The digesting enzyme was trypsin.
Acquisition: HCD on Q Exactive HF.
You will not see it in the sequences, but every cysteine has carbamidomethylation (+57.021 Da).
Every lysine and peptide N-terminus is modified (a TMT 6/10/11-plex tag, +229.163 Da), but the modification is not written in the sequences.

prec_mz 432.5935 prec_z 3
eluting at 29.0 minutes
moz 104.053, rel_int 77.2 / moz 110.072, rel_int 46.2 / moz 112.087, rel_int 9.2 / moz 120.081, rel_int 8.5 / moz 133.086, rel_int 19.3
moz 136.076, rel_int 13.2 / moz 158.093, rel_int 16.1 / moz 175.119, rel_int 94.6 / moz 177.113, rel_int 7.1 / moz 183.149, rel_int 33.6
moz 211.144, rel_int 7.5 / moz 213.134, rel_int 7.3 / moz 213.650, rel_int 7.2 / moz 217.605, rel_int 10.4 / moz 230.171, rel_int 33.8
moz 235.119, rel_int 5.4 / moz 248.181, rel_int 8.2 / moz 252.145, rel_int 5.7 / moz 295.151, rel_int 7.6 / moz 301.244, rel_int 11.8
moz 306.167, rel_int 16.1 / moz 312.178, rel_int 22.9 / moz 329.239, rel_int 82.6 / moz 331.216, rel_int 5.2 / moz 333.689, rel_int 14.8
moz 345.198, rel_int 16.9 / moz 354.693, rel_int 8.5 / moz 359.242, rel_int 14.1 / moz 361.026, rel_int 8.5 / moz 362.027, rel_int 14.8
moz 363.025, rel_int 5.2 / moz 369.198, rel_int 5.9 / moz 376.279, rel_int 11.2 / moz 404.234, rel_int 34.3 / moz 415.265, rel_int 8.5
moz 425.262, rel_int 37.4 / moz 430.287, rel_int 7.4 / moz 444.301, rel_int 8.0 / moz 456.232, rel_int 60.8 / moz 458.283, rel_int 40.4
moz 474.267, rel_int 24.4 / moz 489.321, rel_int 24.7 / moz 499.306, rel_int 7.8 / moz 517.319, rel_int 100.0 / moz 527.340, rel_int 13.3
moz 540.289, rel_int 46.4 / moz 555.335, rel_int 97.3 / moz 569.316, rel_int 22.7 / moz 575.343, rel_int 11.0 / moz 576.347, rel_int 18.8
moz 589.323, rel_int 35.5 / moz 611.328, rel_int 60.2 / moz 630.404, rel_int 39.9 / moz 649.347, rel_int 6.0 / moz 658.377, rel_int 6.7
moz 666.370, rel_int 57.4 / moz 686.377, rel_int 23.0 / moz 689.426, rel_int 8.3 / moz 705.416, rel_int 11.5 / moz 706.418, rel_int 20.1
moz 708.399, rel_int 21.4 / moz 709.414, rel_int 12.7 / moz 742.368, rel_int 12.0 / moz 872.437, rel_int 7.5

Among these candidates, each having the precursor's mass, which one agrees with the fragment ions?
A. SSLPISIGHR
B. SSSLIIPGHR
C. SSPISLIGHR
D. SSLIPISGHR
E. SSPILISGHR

Answer: D

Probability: 99%
Assignments:
ion	m/z
y1	175.119
y2	312.178
y3	369.198
y4	456.232
y5	569.316
y6	666.370
y6 2+	333.689
b2	404.234
b3	517.319
b4	630.404
y1-NH3	158.093
y2-NH3	295.151
y6-NH3	649.347
b3-H2O	499.306
a3	489.321
H immonium	110.072
R-NH3 immonium	112.087
cleaved tag	230.171
Apparently also in the isolation window: VPEMADLHR (3+), giving y3 425.262, y4 540.289, b3 555.335, y5 611.328, b4 686.377, y6 742.368, b6 872.437